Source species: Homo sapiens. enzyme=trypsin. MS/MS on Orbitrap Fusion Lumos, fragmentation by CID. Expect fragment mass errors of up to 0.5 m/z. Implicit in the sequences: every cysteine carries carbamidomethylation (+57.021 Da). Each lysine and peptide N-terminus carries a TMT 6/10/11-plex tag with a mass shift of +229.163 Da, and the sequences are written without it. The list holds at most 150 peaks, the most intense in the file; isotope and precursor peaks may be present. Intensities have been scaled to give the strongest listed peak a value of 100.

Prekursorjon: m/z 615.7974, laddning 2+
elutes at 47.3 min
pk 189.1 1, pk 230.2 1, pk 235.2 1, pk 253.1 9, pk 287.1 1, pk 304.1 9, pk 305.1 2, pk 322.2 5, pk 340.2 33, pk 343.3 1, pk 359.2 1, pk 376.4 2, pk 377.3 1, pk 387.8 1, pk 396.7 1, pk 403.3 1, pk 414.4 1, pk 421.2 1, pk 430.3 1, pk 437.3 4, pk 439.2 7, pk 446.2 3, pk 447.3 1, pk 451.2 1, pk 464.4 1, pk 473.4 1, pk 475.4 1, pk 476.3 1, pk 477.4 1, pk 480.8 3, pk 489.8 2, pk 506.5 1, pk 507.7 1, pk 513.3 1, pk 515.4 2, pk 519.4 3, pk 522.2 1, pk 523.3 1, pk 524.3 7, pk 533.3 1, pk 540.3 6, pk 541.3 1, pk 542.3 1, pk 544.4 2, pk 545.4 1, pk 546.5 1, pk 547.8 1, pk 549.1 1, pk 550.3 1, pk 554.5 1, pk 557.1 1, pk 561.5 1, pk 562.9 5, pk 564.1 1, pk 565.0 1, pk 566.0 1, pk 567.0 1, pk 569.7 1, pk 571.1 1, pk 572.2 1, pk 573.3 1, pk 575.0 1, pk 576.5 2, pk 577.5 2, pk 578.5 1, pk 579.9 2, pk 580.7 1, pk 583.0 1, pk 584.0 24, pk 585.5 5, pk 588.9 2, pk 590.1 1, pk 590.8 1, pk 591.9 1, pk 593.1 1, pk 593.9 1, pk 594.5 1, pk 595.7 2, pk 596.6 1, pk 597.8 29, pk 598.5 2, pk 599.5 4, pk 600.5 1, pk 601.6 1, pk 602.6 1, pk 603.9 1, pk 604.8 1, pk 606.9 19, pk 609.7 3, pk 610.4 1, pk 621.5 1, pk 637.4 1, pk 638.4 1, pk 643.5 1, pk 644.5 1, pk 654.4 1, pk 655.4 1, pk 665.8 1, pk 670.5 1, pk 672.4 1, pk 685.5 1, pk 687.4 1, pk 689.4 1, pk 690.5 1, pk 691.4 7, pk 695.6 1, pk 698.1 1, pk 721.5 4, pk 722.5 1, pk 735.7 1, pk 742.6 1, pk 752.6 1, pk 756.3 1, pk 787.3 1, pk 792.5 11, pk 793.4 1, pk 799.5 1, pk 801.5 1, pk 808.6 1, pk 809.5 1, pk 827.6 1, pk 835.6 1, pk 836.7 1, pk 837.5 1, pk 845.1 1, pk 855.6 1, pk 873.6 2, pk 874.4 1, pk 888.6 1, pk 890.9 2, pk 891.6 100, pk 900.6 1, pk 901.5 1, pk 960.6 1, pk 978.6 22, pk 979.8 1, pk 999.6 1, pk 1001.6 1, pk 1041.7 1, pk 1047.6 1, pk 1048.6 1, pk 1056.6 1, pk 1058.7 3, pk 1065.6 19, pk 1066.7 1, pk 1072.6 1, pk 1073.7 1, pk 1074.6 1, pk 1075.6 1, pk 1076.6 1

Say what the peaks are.
253.1: y2 +SM[Oxidation]; 340.2: y3 +S; 439.2: y4 +V; 540.3: y5 +T; 691.4: b4; 792.5: b5 +T; 891.6: b6 +V; 978.6: b7 +S; 1065.6: b8 +S; 322.2: y3-H2O; 873.6: b6-H2O; 606.9: parent-H2O^2; 541.3: y5+i; 793.4: b5+i; 874.4: b6-H2O+i; 1066.7: b8+i

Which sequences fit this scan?
EANFTVSSM[Oxidation]
Certainty: high, 99%
Runners-up: nothing close

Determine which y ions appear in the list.
y2, y3, y4 and y5.

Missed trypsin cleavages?
None.

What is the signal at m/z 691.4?
At m/z 691.4: b4, corresponding to the first 4 residues (EANF), charge 1+.